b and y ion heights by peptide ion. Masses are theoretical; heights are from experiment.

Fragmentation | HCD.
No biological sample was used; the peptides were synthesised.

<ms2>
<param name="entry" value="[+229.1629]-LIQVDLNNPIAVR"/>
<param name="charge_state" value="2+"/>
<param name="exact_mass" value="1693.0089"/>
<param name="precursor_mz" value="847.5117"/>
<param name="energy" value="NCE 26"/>
<Mz>175.12 274.19 343.25 345.22 456.34 555.36 584.40 669.40 683.47 783.45 798.49 896.53 911.58 1011.56 1025.62 1110.63 1139.66 1238.69 1349.80 1351.77 1420.84 1519.90</Mz>
<rel_int>0.39 0.05 0.79 0.09 0.61 0.18 0.36 0.08 0.26 0.11 0.90 1.00 0.10 0.29 0.11 0.21 0.23 0.40 0.06 0.40 0.07 0.12</rel_int>
<label>"y1" "y2" "b1" "y3" "b2" "y5" "b3" "y6" "b4" "y7" "b5" "y8" "b6" "y9" "b7" "y10" "b8" "y11" "b10" "y12" "b11" "b12"</label>
</ms2>

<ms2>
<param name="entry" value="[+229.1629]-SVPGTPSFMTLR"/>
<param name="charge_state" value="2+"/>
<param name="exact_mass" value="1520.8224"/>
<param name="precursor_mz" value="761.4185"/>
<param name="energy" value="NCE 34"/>
<Mz>175.12 288.20 317.20 416.27 520.29 553.79 570.34 603.32 667.36 671.39 754.39 851.44 855.48 952.49 1002.55 1009.51 1106.57 1133.59 1205.63 1234.63 1347.72</Mz>
<rel_int>0.33 0.05 0.82 1.00 0.02 0.03 0.05 0.01 0.02 0.24 0.02 0.16 0.06 0.02 0.05 0.04 0.84 0.03 0.08 0.02 0.03</rel_int>
<label>"y1" "y2" "b1" "b2" "y4" "y10++" "b4" "y11++" "y5" "b5" "y6" "y7" "b7" "y8" "b8" "y9" "y10" "b9" "y11" "b10" "b11"</label>
</ms2>

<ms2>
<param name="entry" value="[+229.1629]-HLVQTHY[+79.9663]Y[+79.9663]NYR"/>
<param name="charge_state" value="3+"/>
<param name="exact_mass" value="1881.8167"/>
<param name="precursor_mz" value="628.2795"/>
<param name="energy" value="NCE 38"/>
<Mz>175.12 240.66 290.19 338.18 354.22 367.23 404.75 452.23 473.28 480.31 538.18 579.38 588.70 594.79 695.25 707.44 716.31 758.80 773.33 808.49 854.86 938.28 1075.34 1176.39</Mz>
<rel_int>0.55 0.09 0.08 0.17 0.24 0.77 0.05 0.11 0.11 1.00 0.47 0.81 0.21 0.16 0.36 0.45 0.12 0.06 0.12 0.24 0.08 0.49 0.18 0.15</rel_int>
<label>"y1" "b2++" "b3++" "y2" "b4++" "b1" "b5++" "y3" "b6++" "b2" "y6++" "b3" "y7++" "b7++" "y4" "b4" "b8++" "y10++" "b9++" "b5" "b10++" "y5" "y6" "y7"</label>
</ms2>

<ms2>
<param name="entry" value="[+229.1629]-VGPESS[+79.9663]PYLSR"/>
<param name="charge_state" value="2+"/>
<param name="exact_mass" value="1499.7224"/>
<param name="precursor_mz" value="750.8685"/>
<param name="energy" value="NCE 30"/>
<Mz>175.12 262.15 329.24 375.24 386.26 612.36 635.35 699.39 866.39 889.38 1115.48 1126.50 1172.50 1239.59</Mz>
<rel_int>0.22 0.18 0.35 0.09 0.16 0.19 1.00 0.06 0.01 0.02 0.02 0.02 0.04 0.03</rel_int>
<label>"y1" "y2" "b1" "y3" "b2" "b4" "y5" "b5" "b6" "y7" "y9" "b8" "y10" "b9"</label>
</ms2>